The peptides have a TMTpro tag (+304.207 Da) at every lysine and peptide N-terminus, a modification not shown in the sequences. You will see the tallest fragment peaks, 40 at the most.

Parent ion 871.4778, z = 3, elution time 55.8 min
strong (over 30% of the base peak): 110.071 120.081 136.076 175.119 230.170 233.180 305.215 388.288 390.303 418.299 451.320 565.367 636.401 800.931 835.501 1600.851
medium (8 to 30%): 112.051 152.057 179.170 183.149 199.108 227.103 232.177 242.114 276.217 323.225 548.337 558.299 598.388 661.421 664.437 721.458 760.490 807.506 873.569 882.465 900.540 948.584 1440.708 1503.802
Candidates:
#1 LFVGNLPPDITEEEM[Oxidation]RK, probability 90%
Monoisotopic mass: 2611.4177 Da; Precursor mass error: -2.3 ppm; Bond coverage: 7 of 16; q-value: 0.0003; Protein: Non-POU domain-containing octamer-binding protein (NONO, Q15233); Species: Homo sapiens; Observed mass: 2611.412 Da
Peak assignments: 451.320 is y1 +K, 418.299 is b1 +L, 565.367 is b2 +F, 664.437 is b3 +V, 721.458 is b4 +G, 835.501 is b5 +N, 948.584 is b6 +L, 1503.802 is y10-64, 1600.851 is y11-64, 390.303 is a1, 807.506 is a5, 120.081 is Imm-F, 305.215 is tag ion

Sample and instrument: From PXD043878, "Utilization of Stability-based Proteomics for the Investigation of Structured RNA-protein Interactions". Organism(s): Homo sapiens. Experimental condition: strain: LNCaP; material: nuclear lysate. Peptides were generated by digestion with trypsin. MS instrument: Orbitrap Exploris 480 | fragmentation: HCD.